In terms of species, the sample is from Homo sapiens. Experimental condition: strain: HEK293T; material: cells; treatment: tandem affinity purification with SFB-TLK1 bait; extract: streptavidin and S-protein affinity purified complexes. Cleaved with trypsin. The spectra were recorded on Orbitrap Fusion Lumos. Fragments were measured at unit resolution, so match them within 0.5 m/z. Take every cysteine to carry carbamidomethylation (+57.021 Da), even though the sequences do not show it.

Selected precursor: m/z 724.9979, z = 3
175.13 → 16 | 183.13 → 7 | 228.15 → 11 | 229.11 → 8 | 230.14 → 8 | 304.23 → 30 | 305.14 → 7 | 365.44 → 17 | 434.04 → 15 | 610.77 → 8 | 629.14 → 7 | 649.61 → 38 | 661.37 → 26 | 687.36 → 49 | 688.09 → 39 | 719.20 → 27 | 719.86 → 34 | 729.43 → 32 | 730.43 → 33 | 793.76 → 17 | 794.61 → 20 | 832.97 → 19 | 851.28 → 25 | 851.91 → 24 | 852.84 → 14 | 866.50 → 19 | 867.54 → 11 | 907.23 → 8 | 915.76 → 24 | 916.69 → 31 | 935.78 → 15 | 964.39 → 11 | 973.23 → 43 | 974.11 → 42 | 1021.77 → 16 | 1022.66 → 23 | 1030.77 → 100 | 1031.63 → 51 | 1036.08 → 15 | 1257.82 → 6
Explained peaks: 175.13 y1 +R, 304.23 y2 +E, 730.43 y6, 1257.82 y10, 629.14 y10++, 793.76 y13++ +NSQ, 851.28 y14++ +D, 915.76 y15++ +E, 973.23 y16++ +N, 1030.77 y17++ +N[Deamidated], 687.36 y17+++, 935.78 b16++, 907.23 y15-H2O++, 1021.77 y17-H2O++, 719.20 prec-H2O+++
Hits:
1) IN[Deamidated]NEDNSQFKDHPTLN[Deamidated]ER	tentative, 45%
2) INN[Deamidated]EDNSQFKDHPTLN[Deamidated]ER	speculative, 20%
3) IN[Deamidated]NEDN[Deamidated]SQFKDHPTLNER	speculative, 5%
4) IN[Deamidated]NEDNSQ[Deamidated]FKDHPTLNER	speculative, 5%
Measured neutral mass: 2171.972 Da